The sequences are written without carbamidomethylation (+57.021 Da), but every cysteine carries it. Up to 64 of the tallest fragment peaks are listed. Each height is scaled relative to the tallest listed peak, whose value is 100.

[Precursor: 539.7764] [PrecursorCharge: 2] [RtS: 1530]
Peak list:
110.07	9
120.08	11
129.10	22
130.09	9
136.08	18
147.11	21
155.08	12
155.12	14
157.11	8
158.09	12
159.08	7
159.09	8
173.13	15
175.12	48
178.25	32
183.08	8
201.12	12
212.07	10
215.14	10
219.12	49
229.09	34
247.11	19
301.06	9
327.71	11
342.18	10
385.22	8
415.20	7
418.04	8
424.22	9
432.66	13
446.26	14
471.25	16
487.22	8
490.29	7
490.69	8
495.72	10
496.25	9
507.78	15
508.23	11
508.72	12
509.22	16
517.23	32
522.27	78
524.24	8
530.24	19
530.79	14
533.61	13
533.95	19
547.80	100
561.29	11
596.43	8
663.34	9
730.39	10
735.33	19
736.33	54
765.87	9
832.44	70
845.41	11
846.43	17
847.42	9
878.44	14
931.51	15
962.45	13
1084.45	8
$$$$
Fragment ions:
147.11 → y1
446.26 → y4
561.29 → y5
832.44 → y8
931.51 → y9
247.11 → b2
129.10 → y1-H2O
130.09 → y1-NH3
219.12 → a2
507.78 → prec-CH4SO++
Peptide: M(ox)VGTIDEAVK (almost certain, 99%)
Mods: oxidation on M1; Formula: C45H79N11O17S; Theoretical neutral mass: 1077.5376 Da; Error: +0.6 ppm; Peptide ends: one end was not made by the enzyme

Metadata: Source species: Moorella thermoacetica ATCC 39073. Recorded for this sample: strain: ATCC 39073. Digestion protease: trypsin. Acquired on Orbitrap Fusion Lumos with HCD.